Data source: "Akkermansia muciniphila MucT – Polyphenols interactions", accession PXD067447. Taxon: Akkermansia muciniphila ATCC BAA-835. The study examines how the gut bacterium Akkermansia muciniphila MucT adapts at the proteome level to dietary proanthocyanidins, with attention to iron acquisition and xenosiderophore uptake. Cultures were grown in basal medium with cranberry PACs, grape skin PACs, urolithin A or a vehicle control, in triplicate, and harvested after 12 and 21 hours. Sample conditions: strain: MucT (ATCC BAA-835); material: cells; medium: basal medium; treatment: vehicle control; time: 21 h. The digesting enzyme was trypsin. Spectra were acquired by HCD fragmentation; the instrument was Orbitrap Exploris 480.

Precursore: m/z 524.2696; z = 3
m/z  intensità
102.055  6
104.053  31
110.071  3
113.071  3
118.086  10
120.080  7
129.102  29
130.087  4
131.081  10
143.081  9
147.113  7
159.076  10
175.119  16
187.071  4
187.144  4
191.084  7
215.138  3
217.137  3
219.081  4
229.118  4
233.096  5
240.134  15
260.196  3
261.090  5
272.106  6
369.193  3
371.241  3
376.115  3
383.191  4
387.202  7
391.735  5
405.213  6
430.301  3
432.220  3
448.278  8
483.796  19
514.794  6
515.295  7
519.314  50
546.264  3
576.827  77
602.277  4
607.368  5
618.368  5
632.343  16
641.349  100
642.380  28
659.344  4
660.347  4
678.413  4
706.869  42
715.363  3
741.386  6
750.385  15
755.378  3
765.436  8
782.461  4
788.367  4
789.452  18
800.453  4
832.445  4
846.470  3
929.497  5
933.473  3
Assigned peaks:
m/z 102.055: E immonium
m/z 104.053: M immonium
m/z 131.081: a2
m/z 143.081: internal AA
m/z 159.076: b2
m/z 175.119: y1
m/z 187.071: internal DA
m/z 191.084: internal SM-CO
m/z 219.081: internal SM
m/z 233.096: internal ME-CO
m/z 261.090: internal ME
m/z 272.106: b3-H2O
m/z 371.241: y3
m/z 376.115: internal MED
m/z 391.735: y7²⁺
m/z 448.278: y8²⁺
m/z 483.796: y9²⁺
m/z 519.314: y10²⁺
m/z 576.827: y11²⁺
m/z 607.368: y5-NH3
m/z 632.343: y12-H2O²⁺
m/z 641.349: y12²⁺
m/z 706.869: y13²⁺
m/z 741.386: y14-H2O²⁺
m/z 750.385: y14²⁺
m/z 765.436: y7-NH3
m/z 782.461: y7
Peptide candidates:
1. ASMEDAALSAPRPVR | probable, 90%
Modifications: none | Precursor error: -4.0 ppm | Explained intensity: 67% | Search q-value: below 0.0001 | Protein: Cell divisionFtsK/SpoIIIE (Amuc_2076, B2UPB4) | Location: 204-218